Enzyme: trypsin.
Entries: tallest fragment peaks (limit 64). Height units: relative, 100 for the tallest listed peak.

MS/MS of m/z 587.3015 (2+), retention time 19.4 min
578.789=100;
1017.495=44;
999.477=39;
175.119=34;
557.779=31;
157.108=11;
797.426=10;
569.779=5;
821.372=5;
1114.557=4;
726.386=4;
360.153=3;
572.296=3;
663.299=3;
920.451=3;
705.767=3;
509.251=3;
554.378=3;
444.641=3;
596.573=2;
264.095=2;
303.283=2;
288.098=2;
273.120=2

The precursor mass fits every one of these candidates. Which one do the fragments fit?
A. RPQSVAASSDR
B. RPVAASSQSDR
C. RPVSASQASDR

RPVSASQASDR, choice C. Matched fragment ions of the b and y series: 6 for A, 7 for B and 9 for C.

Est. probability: 0.99
Assigned peaks:
y1-18 157.108
y1 175.119
y2-17 273.120
y3-17 360.153
y10(2+) 509.251
prec-17(2+) 578.789
y6 663.299
b7 726.386
b8 797.426
y8 821.372
y9 920.451
b10 999.477
y10 1017.495